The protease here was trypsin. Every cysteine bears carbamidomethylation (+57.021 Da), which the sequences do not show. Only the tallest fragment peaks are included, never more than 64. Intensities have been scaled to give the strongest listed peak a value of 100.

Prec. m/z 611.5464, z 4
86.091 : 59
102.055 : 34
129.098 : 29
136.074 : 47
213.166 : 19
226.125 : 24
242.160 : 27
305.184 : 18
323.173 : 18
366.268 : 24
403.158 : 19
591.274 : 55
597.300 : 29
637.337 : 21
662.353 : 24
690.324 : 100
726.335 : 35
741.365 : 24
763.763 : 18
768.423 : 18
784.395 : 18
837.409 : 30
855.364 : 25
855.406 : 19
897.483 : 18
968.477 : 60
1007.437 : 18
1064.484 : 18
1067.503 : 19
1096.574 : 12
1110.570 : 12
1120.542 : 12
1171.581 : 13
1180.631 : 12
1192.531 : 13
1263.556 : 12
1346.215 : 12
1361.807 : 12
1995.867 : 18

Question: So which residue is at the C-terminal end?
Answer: K = lysine.

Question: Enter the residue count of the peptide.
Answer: It has 23 residues.

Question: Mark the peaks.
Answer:
b6	690.324
y8	968.477
b5	591.274
immonium Y	136.074
y6	726.335
immonium E	102.055
y5	597.300
y7	855.364
int LV	213.166
y9	1067.503
y3	305.184
b9	1007.437
b10	1064.484
b12	1192.531
b13	1263.556
y10	1180.631

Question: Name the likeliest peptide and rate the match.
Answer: DRN[Deamidated]GFVMGEGAGALVLEEYESAK
Conf.: 0.95

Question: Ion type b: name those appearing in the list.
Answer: b5, b6, b9, b10, b12 and b13.

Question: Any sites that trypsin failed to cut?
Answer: 1 missed: after R2.

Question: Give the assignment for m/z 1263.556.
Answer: m/z 1263.556 corresponds to b13, i.e. the first 13 residues (DRNGFVMGEGAGA), charge 1+.

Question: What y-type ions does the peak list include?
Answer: y3, y5, y6, y7, y8, y9 and y10.